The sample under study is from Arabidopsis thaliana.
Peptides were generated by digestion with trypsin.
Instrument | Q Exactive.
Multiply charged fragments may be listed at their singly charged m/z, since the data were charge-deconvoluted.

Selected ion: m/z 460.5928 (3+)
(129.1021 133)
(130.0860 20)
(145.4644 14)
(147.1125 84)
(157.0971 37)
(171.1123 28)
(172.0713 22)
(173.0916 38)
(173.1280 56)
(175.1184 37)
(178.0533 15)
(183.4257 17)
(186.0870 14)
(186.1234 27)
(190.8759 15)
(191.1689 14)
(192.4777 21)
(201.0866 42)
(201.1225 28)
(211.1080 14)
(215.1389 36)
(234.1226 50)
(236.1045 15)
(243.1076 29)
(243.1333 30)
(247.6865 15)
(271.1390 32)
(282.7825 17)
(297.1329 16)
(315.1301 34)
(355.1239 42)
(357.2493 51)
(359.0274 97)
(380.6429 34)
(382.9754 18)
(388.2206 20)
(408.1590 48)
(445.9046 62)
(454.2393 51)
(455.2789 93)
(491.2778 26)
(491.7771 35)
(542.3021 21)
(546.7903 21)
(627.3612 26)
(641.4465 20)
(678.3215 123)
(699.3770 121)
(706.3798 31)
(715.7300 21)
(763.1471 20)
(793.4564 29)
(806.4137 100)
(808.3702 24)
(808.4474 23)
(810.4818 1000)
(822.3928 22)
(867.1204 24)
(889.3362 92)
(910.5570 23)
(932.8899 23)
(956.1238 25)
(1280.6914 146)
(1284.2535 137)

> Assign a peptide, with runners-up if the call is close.
VGNAEVPNNKPLK (almost certain)

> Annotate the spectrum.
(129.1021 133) a2
(130.0860 20) y1-NH3
(145.4644 14) ?
(147.1125 84) y1
(157.0971 37) b2
(171.1123 28) ?
(172.0713 22) int. GN
(173.0916 38) int. AE-CO
(173.1280 56) ?
(175.1184 37) ?
(178.0533 15) ?
(183.4257 17) ?
(186.0870 14) int. NA
(186.1234 27) ?
(190.8759 15) ?
(191.1689 14) ?
(192.4777 21) ?
(201.0866 42) int. AE
(201.1225 28) ?
(211.1080 14) ?
(215.1389 36) ?
(234.1226 50) ?
(236.1045 15) ?
(243.1076 29) int. GNA
(243.1333 30) ?
(247.6865 15) ?
(271.1390 32) b3
(282.7825 17) ?
(297.1329 16) ?
(315.1301 34) int. NAE
(355.1239 42) ?
(357.2493 51) y3
(359.0274 97) ?
(380.6429 34) ?
(382.9754 18) ?
(388.2206 20) ?
(408.1590 48) ?
(445.9046 62) ?
(454.2393 51) int. PNNK
(455.2789 93) y8++
(491.2778 26) ?
(491.7771 35) ?
(542.3021 21) ?
(546.7903 21) ?
(627.3612 26) ?
(641.4465 20) ?
(678.3215 123) ?
(699.3770 121) ?
(706.3798 31) ?
(715.7300 21) ?
(763.1471 20) ?
(793.4564 29) y7-NH3
(806.4137 100) ?
(808.3702 24) ?
(808.4474 23) ?
(810.4818 1000) y7
(822.3928 22) ?
(867.1204 24) ?
(889.3362 92) ?
(910.5570 23) ?
(932.8899 23) ?
(956.1238 25) ?
(1280.6914 146) y12
(1284.2535 137) ?

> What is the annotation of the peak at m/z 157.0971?
m/z: 157.0971 | Ion: b2 | Description: the first 2 residues (VG), charge 1+